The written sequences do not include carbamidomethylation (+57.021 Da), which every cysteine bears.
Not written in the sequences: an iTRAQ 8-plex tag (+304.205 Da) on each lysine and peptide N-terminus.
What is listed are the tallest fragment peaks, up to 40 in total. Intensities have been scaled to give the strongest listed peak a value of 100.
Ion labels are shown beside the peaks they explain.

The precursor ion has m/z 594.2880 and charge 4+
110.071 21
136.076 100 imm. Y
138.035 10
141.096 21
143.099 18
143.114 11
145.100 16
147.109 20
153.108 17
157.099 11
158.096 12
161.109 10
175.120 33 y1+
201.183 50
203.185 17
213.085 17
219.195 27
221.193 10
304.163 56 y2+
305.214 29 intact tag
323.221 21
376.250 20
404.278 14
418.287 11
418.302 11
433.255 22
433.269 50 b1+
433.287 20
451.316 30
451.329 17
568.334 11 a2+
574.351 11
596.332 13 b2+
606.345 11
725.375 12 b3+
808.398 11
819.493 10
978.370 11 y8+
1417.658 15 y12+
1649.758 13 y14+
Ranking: {"QYETMAVLRPDMSEDER": 0.90}
Calculated mass: 2373.1248 Da
Precursor error: -0.8 ppm
Intensity explained: 41%
Observed mass: 2373.123 Da
Order taken from the database: T4-M5, A6-R9, P10-D15

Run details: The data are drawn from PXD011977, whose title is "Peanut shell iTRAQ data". Species: Arachis hypogaea. Sample details: run type: fraction series; material: shell; extract: high-pH reversed-phase peptide fraction; itraq channels: mixed treatment conditions. Digested with trypsin. What were the spectra measured on? TripleTOF 5600.